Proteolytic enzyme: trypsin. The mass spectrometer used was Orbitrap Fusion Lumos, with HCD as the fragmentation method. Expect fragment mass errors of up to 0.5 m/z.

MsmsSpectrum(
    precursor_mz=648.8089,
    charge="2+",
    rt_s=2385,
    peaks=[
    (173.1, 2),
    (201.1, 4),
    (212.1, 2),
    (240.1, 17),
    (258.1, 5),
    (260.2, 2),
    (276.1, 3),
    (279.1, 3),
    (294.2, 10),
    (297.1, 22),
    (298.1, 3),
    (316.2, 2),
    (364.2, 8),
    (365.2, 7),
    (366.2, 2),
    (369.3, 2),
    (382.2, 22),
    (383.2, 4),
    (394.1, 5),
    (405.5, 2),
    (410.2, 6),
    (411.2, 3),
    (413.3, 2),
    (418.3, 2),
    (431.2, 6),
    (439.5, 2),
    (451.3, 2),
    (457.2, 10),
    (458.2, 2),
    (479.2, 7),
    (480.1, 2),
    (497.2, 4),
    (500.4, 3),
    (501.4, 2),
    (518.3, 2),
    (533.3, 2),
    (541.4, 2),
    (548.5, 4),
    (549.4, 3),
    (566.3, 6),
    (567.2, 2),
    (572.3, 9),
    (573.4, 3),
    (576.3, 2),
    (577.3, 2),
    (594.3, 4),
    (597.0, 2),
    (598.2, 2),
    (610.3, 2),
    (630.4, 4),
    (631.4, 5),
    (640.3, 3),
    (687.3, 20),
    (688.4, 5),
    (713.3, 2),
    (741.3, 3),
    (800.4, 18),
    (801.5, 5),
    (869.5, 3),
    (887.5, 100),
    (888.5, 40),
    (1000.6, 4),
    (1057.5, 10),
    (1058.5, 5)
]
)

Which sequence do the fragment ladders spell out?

For the precursor at m/z 648.8089 in charge state 2+, the neutral mass is 1295.603 Da.

In the y series, reading runs from the C-terminus and begins at water plus a proton (19.018):
y2 294.2: +275.2 = maybe F + K/Q, or K/Q + M(+15.99); order not shown
y3 457.2: +163.0 = Y
y4 572.3: +115.1 = D
y5 687.3: +115.0 = D
y6 800.4: +113.1 = L/I
y7 887.5: +87.1 = S
y8 1000.6: +113.1 = L/I
y9 1057.5: +56.9 = G
Subtract the last y ion from the whole peptide (MH+): 239.1 = a gap that this step does not resolve

b ladder (N-terminus first), start = proton (1.007):
b? 240.1: +239.1 = a gap that this step does not resolve
b? 297.1: +57.0 = G
b? 410.2: +113.1 = L/I
b? 497.2: +87.0 = S
b? 610.3: +113.1 = L/I

These singly charged ions give only part of the sequence: (239.1 Da)GLSLDDY(275.2 Da). Mass does not tell L from I, so L stands for either.

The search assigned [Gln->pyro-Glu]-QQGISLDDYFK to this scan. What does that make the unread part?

Gap 239.1 -> [Gln->pyro-Glu]-QQ (239.091)
Gap 275.2 -> FK (275.163)
Its calculated mass is 1295.603 Da, and the precursor gives 1295.603.

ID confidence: secure
Annotated peaks:
* 887.5 = y7
* 888.5 = y7 iso1
* 382.2 = a4
* 297.1 = b3
* 687.3 = y5
* 800.4 = y6
* 240.1 = b2
* 1057.5 = y9
* 457.2 = y3
* 294.2 = y2
* 572.3 = y4
* 479.2 = b5-H2O
* 410.2 = b4
* 801.5 = y6 iso1
* 688.4 = y5 iso1
* 1058.5 = y9 iso1
* 497.2 = b5
* 1000.6 = y8
* 573.4 = y4 iso1
* 279.1 = b3-H2O
* 276.1 = y2-H2O
* 869.5 = y7-H2O
* 610.3 = b6
* 212.1 = a2
* 458.2 = y3 iso1
* 480.1 = b5-H2O iso1